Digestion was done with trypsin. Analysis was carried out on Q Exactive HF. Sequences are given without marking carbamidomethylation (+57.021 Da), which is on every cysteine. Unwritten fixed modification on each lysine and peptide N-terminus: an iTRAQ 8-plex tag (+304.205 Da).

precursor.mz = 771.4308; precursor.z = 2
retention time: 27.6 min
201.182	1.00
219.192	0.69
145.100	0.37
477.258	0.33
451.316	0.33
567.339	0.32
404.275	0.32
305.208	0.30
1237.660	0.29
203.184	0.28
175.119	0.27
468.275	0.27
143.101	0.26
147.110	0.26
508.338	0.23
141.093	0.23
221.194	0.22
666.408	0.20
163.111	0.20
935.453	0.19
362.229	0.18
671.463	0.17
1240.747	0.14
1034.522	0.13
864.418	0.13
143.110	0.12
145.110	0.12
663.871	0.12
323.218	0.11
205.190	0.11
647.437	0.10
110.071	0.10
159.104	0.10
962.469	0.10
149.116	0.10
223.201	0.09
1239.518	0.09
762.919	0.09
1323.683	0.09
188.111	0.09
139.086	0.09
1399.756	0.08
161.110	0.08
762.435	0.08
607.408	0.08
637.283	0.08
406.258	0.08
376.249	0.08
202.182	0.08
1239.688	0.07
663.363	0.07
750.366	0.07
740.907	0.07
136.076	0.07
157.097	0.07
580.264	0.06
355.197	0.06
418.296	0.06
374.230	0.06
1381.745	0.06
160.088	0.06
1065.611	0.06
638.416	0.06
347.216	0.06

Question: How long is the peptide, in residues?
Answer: Residues: 9.

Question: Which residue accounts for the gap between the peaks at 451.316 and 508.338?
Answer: Subtraction gives 57.022, which matches the residue mass of glycine (G) (57.021).

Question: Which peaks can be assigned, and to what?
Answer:
m/z 451.32: y1+
m/z 508.34: y2+
m/z 607.41: y3+
m/z 1065.61: y7+
m/z 362.23: b1+
m/z 477.26: b2+
m/z 637.28: b3+
m/z 750.37: b4+
m/z 864.42: b5+
m/z 935.45: b6+
m/z 1034.52: b7+
m/z 762.44: p-H2O++
m/z 762.92: p-NH3++

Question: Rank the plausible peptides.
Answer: GDCLNAVGK - 99%

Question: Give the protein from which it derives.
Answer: LIM domain-binding protein 3 (C7M84_024960, A0A3R7SYN0), residues 380 to 388.